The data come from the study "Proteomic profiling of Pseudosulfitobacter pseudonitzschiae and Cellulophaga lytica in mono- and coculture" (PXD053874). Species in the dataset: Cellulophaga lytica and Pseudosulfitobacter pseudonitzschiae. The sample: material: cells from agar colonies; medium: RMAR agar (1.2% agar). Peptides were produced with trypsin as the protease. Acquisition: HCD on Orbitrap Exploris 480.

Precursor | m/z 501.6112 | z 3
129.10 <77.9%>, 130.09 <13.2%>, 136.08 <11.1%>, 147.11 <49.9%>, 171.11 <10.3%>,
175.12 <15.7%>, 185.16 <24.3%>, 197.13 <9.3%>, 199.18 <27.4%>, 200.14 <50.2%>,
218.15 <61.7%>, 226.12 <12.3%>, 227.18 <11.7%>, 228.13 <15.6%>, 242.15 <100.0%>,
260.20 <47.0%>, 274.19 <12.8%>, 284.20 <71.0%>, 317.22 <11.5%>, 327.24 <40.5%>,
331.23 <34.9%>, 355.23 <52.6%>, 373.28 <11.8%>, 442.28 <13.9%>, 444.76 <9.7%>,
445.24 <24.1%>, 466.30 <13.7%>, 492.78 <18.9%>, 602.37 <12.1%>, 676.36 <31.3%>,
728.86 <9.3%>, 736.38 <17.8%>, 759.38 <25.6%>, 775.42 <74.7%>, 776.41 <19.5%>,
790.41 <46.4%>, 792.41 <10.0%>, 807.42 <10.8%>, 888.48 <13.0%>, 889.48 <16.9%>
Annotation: 129.10: y1-H2O | 130.09: y1-NH3 | 147.11: y1 | 228.13: b4(2+) | 736.38: y7 | 790.41: y8-NH3 | 807.42: y8
Best hit: TKPQQLASNTISSK
Conf.: probable
Alternatives: none in contention
Monoisotopic mass: 1501.8100 Da | Backbone bonds with an ion: 4 of 13 | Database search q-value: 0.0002